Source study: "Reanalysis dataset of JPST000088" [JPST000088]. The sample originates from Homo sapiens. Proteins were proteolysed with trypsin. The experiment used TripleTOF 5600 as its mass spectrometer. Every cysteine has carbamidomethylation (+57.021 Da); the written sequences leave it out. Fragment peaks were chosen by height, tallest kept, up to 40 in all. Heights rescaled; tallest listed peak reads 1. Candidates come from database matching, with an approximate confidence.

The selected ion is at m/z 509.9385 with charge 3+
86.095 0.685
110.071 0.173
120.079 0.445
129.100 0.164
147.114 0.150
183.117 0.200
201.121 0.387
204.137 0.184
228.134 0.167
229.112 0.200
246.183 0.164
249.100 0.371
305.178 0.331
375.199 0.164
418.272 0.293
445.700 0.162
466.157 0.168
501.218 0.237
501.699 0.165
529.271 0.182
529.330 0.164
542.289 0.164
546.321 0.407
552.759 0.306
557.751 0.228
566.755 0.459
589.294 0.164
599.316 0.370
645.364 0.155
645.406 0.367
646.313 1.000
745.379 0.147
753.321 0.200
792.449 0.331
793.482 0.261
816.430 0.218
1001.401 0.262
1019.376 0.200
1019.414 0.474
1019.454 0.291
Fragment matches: 86.095 [immonium L/I]; 147.114 [y1]; 201.121 [a2]; 228.134 [internal AVG]; 246.183 [y2]; 542.289 [b5]; 589.294 [y5]; 599.316 [b6]; 646.313 [y6]; 745.379 [y7]; 816.430 [y8]
Leading candidate: DLAEIGIAVGNNDVK (firm)
Mods: none; Chemical formula: C65H110N18O24; Calculated mass: 1526.7940 Da; Precursor mass error: -0.2 ppm; Share of listed intensity explained: 32%; Cleavages seen: 8 of 14; Protein: Kinesin-1 heavy chain (KIF5B, P33176); Organism: Homo sapiens; Measured neutral mass: 1526.794 Da